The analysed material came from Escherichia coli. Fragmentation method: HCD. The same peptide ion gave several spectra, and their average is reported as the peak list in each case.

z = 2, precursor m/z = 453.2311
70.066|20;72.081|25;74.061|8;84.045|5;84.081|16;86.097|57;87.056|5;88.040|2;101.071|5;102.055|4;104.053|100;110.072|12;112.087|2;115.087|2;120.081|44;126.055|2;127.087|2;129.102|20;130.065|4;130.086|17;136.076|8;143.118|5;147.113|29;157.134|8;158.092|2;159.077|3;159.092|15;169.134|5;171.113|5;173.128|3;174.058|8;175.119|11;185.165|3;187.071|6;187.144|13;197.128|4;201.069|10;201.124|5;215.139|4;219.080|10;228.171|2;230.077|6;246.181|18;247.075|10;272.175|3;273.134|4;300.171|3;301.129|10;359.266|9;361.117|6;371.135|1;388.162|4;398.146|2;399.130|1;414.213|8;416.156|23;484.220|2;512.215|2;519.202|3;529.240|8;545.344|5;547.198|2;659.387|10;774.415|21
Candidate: MDNWIVK
Certainty: 99%
Modified residues: none | Chemical formula: C41H64N10O11S | Monoisotopic mass: 904.4477 Da | Bonds covered: 6 of 6 | Protein's organism: Escherichia coli | Residues the ladder does not order: none
Fragment annotation:
70.066|20 "unassigned";72.081|25 "immonium V";74.061|8 "unassigned";84.045|5 "unassigned";84.081|16 "immonium K-NH3";86.097|57 "immonium L/I";87.056|5 "immonium N";88.040|2 "immonium D";101.071|5 "unassigned";102.055|4 "unassigned";104.053|100 "immonium M";110.072|12 "unassigned";112.087|2 "unassigned";115.087|2 "unassigned";120.081|44 "unassigned";126.055|2 "unassigned";127.087|2 "unassigned";129.102|20 "y1-H2O";130.065|4 "unassigned";130.086|17 "y1-NH3";136.076|8 "unassigned";143.118|5 "unassigned";147.113|29 "y1";157.134|8 "unassigned";158.092|2 "unassigned";159.077|3 "unassigned";159.092|15 "immonium W";169.134|5 "unassigned";171.113|5 "unassigned";173.128|3 "unassigned";174.058|8 "unassigned";175.119|11 "unassigned";185.165|3 "unassigned";187.071|6 "unassigned";187.144|13 "unassigned";197.128|4 "unassigned";201.069|10 "unassigned";201.124|5 "unassigned";215.139|4 "unassigned";219.080|10 "a2";228.171|2 "y2-H2O";230.077|6 "internal DN";246.181|18 "y2";247.075|10 "b2";272.175|3 "internal WI-CO";273.134|4 "internal NW-CO";300.171|3 "internal WI";301.129|10 "internal NW";359.266|9 "y3";361.117|6 "b3";371.135|1 "unassigned";388.162|4 "unassigned";398.146|2 "unassigned";399.130|1 "unassigned";414.213|8 "internal NWI";416.156|23 "internal DNW";484.220|2 "unassigned";512.215|2 "unassigned";519.202|3 "a4";529.240|8 "internal DNWI";545.344|5 "y4";547.198|2 "b4";659.387|10 "y5";774.415|21 "y6"